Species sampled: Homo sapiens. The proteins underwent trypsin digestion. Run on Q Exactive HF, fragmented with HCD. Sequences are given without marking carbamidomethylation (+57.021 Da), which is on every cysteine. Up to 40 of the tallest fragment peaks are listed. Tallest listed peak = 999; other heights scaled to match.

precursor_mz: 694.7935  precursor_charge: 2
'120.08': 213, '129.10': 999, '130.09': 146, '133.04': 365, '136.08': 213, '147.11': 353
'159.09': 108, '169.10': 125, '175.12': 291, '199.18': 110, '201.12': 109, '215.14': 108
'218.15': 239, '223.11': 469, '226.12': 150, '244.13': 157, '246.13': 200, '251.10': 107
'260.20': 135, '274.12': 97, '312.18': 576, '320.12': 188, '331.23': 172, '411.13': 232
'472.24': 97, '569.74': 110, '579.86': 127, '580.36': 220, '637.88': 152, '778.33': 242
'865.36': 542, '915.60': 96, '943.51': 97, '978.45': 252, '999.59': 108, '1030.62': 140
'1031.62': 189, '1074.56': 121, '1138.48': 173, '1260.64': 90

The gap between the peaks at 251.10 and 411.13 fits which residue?
Delta = 160.03; match: cysteine (C) with carbamidomethylation (residue mass 160.03).

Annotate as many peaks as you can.
175.12	y(1) +R
312.18	y(2) +H
778.33	y(6)
865.36	y(7) +S
978.45	y(8) +L
1138.48	y(9) +C
569.74	y(9)^2
251.10	b(2) +SY
411.13	b(3) +C
223.11	a(2)
133.04	immonium C(cam)
136.08	immonium Y

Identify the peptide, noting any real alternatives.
{"SYCLSGMYDHR": 0.99}